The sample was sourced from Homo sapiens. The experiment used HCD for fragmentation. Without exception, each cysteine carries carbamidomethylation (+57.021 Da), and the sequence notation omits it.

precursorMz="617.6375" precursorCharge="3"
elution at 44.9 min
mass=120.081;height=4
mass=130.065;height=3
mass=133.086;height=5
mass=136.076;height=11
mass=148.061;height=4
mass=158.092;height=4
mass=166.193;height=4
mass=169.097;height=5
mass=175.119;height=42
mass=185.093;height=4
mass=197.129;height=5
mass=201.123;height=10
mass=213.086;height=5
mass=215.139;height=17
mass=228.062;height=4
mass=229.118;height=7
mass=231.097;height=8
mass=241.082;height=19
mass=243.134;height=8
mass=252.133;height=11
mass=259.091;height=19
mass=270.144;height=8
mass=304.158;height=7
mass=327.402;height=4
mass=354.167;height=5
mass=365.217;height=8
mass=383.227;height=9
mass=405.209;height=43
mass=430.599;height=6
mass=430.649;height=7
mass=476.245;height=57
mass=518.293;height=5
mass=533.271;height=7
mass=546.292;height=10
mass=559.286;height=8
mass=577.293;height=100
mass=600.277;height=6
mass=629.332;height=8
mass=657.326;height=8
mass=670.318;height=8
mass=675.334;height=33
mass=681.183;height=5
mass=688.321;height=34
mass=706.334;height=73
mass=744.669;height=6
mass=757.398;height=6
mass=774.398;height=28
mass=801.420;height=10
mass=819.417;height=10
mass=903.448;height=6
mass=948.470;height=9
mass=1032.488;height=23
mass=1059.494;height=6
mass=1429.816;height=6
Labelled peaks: {"175.119": "y1+", "304.158": "y2+", "405.209": "y3+", "476.245": "y4+", "577.293": "y5+", "706.334": "y6+", "819.417": "y7+", "948.470": "y8+", "169.097": "b2+", "270.144": "b3+", "383.227": "b4+", "546.292": "b5+", "675.334": "b6+", "774.398": "b7+", "903.448": "b8+", "1032.488": "b9+", "158.092": "y1-NH3+", "559.286": "y5-H2O+", "688.321": "y6-H2O+", "801.420": "y7-H2O+", "1059.494": "y9-H2O+", "252.133": "b3-H2O+", "365.217": "b4-H2O+", "657.326": "b6-H2O+", "518.293": "a5+", "197.129": "internal TL-H2O", "201.123": "internal EV-CO", "213.086": "internal ET-H2O", "215.139": "internal TL", "229.118": "internal EV", "231.097": "internal ET", "241.082": "internal EE-H2O", "243.134": "internal EL", "259.091": "internal EE", "136.076": "imm Y"}
Suggested sequence: PATLYEVEELETATER
Estimated confidence: very strong, 99%
Modified residues: none
Molecular formula: C80H127N19O31
Calculated mass: 1849.8945 Da
Cleavages seen: 14 of 15
Source protein: E3 ubiquitin-protein ligase RNF31 (RNF31, Q96EP0)
Residues: 1017-1032
Organism: Homo sapiens
Neutral mass: 1849.891 Da
Stretches of unproven order: P1-A2